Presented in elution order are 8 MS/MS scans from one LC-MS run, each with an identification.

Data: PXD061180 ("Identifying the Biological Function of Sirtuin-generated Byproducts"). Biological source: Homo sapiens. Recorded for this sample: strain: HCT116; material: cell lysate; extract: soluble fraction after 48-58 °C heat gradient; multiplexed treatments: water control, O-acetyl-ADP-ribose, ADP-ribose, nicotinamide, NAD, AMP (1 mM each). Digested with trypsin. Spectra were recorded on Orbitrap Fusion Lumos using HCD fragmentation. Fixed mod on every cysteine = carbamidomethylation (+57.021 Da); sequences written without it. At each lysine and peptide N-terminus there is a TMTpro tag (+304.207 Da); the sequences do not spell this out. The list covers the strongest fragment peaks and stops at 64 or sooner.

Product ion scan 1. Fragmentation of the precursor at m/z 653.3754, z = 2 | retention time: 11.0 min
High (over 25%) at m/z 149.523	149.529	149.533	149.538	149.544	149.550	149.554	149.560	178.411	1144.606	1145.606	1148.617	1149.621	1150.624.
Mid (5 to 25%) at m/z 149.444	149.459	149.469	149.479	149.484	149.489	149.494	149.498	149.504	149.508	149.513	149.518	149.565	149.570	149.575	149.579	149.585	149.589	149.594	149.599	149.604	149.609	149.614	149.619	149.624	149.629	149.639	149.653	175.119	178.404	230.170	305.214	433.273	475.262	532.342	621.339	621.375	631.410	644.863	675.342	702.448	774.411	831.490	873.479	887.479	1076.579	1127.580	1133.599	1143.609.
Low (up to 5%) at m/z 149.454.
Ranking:
- QVVAEAQTR	highly likely
Theoretical neutral mass: 1304.7373 Da
Precursor error: -0.8 ppm
Matched intensity: 10%
Bonds covered: 6 of 8
Peak assignments: 175.119 is y1; 475.262 is y4; 675.342 is y6; 774.411 is y7; 873.479 is y8; 433.273 is b1; 532.342 is b2; 631.410 is b3; 702.448 is b4; 831.490 is b5; 644.863 is precursor-NH3++; 305.214 is whole tag

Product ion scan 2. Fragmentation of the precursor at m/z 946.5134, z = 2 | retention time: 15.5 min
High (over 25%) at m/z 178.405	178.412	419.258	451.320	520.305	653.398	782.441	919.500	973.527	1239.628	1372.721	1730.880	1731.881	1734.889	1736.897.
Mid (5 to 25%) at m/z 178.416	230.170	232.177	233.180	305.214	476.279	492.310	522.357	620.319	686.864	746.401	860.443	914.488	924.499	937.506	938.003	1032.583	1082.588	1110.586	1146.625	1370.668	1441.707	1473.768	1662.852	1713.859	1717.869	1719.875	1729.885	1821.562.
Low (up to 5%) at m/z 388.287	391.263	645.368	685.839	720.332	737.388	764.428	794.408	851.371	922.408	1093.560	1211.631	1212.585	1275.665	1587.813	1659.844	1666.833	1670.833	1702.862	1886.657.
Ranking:
- NTPENLHEMAK	almost certain
Theoretical neutral mass: 1891.0119 Da
Precursor error: +0.2 ppm
Matched intensity: 52%
Bonds covered: 10 of 10
Peak assignments: 451.320 is y1; 522.357 is y2; 653.398 is y3; 782.441 is y4; 919.500 is y5; 1032.583 is y6; 1146.625 is y7; 1275.665 is y8; 1372.721 is y9; 686.864 is y9++; 1473.768 is y10; 737.388 is y10++; 419.258 is b1; 520.305 is b2; 746.401 is b4; 860.443 is b5; 973.527 is b6; 1110.586 is b7; 1239.628 is b8; 620.319 is b8++; 1370.668 is b9; 685.839 is b9++; 1441.707 is b10; 764.428 is y4-H2O; 1093.560 is b7-NH3; 391.263 is a1; 492.310 is a2; 1082.588 is a7; 1211.631 is a8; 937.506 is precursor-H2O++; 938.003 is precursor-NH3++; 720.332 is int(PENLHE); 305.214 is whole tag

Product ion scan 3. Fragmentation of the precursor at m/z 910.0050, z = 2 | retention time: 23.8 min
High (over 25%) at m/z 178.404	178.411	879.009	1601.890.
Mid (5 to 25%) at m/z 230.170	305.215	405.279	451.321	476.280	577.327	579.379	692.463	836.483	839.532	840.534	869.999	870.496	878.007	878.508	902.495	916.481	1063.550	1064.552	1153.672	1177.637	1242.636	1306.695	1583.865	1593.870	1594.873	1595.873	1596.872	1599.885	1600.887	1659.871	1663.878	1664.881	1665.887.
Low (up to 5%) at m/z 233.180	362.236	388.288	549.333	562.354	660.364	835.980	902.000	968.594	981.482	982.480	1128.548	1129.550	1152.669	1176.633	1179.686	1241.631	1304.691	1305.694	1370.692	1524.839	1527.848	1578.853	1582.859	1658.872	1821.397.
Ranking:
- GNTM(+15.99)QQFLQK	highly likely
Theoretical neutral mass: 1817.9955 Da
Precursor error: -0.0 ppm
Matched intensity: 22%
Bonds covered: 7 of 9
Peak assignments: 451.321 is y1; 579.379 is y2; 692.463 is y3; 839.532 is y4; 362.236 is b1; 476.280 is b2; 577.327 is b3; 562.354 is y2-NH3; 660.364 is b4-CH4SO; 916.481 is b6-CH4SO; 1063.550 is b7-CH4SO; 1176.633 is b8-CH4SO; 1304.691 is b9-CH4SO; 549.333 is a3; 878.007 is precursor-CH4SO++; 305.215 is whole tag; 878.508 is precursor-CH4SO++ isotope; 1064.552 is b7-CH4SO isotope; 1305.694 is b9-CH4SO isotope

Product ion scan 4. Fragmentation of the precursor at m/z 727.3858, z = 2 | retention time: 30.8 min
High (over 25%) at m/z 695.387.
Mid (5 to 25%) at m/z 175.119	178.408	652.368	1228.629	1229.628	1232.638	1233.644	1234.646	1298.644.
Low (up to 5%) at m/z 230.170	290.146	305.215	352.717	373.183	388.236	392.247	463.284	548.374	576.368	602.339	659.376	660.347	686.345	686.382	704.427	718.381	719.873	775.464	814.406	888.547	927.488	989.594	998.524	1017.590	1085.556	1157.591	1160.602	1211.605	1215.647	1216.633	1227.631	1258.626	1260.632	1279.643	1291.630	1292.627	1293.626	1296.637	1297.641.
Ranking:
- SALQALEM(+15.99)DR	highly likely
Theoretical neutral mass: 1452.7567 Da
Precursor error: +0.2 ppm
Matched intensity: 53%
Bonds covered: 9 of 9
Peak assignments: 175.119 is y1; 290.146 is y2; 392.247 is b1; 463.284 is b2; 576.368 is b3; 704.427 is b4; 775.464 is b5; 888.547 is b6; 1017.590 is b7; 1279.643 is b9; 373.183 is y3-CH4SO; 686.345 is y6-CH4SO; 814.406 is y7-CH4SO; 927.488 is y8-CH4SO; 998.524 is y9-CH4SO; 1215.647 is b9-CH4SO; 548.374 is a3; 989.594 is a7; 695.387 is precursor-CH4SO++; 718.381 is precursor-H2O++; 305.215 is whole tag

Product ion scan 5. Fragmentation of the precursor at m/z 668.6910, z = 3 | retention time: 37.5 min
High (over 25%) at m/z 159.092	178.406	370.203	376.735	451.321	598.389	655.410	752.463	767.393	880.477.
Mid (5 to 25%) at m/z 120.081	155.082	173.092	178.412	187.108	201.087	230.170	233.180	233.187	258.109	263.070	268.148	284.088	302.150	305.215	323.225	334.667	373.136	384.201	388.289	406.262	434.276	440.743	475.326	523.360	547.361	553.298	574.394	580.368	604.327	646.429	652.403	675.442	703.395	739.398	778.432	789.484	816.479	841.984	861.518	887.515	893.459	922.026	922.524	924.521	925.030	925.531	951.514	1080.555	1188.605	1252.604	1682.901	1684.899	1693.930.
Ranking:
- TM(+15.99)DVIAEGDPGFK	almost certain
Theoretical neutral mass: 2003.0531 Da
Precursor error: -0.9 ppm
Matched intensity: 56%
Bonds covered: 10 of 12
Peak assignments: 451.321 is y1; 598.389 is y2; 655.410 is y3; 752.463 is y4; 376.735 is y4++; 406.262 is b1; 553.298 is b2; 767.393 is b4; 880.477 is b5; 951.514 is b6; 1080.555 is b7; 1252.604 is b9; 604.327 is b3-CH4SO; 703.395 is b4-CH4SO; 816.479 is b5-CH4SO; 887.515 is b6-CH4SO; 1188.605 is b9-CH4SO; 739.398 is a4; 155.082 is int(PG); 173.092 is int(AE-CO); 201.087 is int(AE); 258.109 is int(AEG); 263.070 is int(M(+15.99)D); 302.150 is int(PGF); 373.136 is int(AEGD); 120.081 is Imm-F; 305.215 is whole tag

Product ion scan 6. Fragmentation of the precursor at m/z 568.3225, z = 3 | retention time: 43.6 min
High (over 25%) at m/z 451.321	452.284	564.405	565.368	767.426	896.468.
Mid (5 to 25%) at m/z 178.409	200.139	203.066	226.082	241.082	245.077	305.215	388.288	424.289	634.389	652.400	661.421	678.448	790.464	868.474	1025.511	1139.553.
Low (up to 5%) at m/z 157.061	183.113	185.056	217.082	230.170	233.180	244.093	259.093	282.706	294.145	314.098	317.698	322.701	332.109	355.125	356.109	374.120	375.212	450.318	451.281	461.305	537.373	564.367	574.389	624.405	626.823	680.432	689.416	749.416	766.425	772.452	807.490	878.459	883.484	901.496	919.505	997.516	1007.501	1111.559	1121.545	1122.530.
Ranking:
- FLSDEENLK	almost certain
Theoretical neutral mass: 1701.9434 Da
Precursor error: +1.3 ppm
Matched intensity: 86%
Bonds covered: 8 of 8
Peak assignments: 451.321 is y1; 564.405 is y2; 282.706 is y2++; 678.448 is y3; 807.490 is y4; 452.284 is b1; 565.368 is b2; 652.400 is b3; 767.426 is b4; 896.468 is b5; 1025.511 is b6; 1139.553 is b7; 661.421 is y3-NH3; 790.464 is y4-NH3; 919.505 is y5-NH3; 634.389 is b3-H2O; 749.416 is b4-H2O; 878.459 is b5-H2O; 1007.501 is b6-H2O; 1121.545 is b7-H2O; 1122.530 is b7-NH3; 424.289 is a1; 537.373 is a2; 624.405 is a3; 868.474 is a5; 997.516 is a6; 1111.559 is a7; 185.056 is int(SD-H2O); 203.066 is int(SD); 217.082 is int(DE-CO); 226.082 is int(EN-H2O); 241.082 is int(EE-H2O); 244.093 is int(EN); 245.077 is int(DE); 259.093 is int(EE); 314.098 is int(SDE-H2O); 332.109 is int(SDE); 356.109 is int(DEE-H2O); 374.120 is int(DEE); 305.215 is whole tag

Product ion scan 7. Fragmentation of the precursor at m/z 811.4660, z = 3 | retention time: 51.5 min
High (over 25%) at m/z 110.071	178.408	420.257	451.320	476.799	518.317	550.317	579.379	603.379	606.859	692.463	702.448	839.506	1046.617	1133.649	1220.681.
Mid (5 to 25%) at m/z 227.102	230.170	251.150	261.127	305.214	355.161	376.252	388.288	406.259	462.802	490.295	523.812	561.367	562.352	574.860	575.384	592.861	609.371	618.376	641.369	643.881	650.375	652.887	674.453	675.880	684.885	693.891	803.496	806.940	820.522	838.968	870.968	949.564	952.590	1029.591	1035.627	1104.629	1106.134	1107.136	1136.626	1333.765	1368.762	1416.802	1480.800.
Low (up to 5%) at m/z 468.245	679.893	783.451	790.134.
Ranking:
- ANIVHLM(+15.99)LSSPEQIQK	almost certain
Theoretical neutral mass: 2431.3754 Da
Precursor error: +0.3 ppm
Matched intensity: 82%
Bonds covered: 15 of 15
Peak assignments: 451.320 is y1; 579.379 is y2; 692.463 is y3; 820.522 is y4; 949.564 is y5; 1046.617 is y6; 523.812 is y6++; 1133.649 is y7; 1220.681 is y8; 1333.765 is y9; 1480.800 is y10; 376.252 is b1; 490.295 is b2; 603.379 is b3; 702.448 is b4; 839.506 is b5; 420.257 is b5++; 952.590 is b6; 476.799 is b6++; 550.317 is b7++; 606.859 is b8++; 650.375 is b9++; 693.891 is b10++; 806.940 is b12++; 870.968 is b13++; 561.367 is y2-H2O; 562.352 is y2-NH3; 674.453 is y3-H2O; 803.496 is y4-NH3; 1029.591 is y6-NH3; 1416.802 is y10-CH4SO; 1035.627 is b7-CH4SO; 641.369 is b9-H2O++; 1368.762 is b10-H2O; 684.885 is b10-H2O++; 575.384 is a3; 790.134 is precursor-CH4SO+++; 227.102 is int(PE); 251.150 is int(HL); 261.127 is int(LM(+15.99)); 355.161 is int(PEQ); 468.245 is int(PEQI); 110.071 is Imm-H; 305.214 is whole tag

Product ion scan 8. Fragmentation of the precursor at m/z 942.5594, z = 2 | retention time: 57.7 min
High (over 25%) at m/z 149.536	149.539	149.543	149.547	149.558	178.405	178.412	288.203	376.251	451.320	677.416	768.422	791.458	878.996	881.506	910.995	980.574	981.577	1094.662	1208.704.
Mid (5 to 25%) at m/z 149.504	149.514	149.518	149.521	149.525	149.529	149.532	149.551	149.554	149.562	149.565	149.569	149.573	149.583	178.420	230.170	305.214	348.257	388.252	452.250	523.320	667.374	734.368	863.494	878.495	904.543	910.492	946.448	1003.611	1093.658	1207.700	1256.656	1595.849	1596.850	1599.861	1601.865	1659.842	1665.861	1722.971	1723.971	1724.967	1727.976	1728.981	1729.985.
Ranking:
- AFGSTIVINPEK	almost certain
Theoretical neutral mass: 1883.1013 Da
Precursor error: +1.5 ppm
Matched intensity: 30%
Bonds covered: 9 of 11
Peak assignments: 451.320 is y1; 677.416 is y3; 791.458 is y4; 904.543 is y5; 1003.611 is y6; 376.251 is b1; 523.320 is b2; 667.374 is b4; 768.422 is b5; 881.506 is b6; 980.574 is b7; 1093.658 is b8; 1207.700 is b9; 863.494 is b6-H2O; 348.257 is a1; 305.214 is whole tag; 981.577 is b7 isotope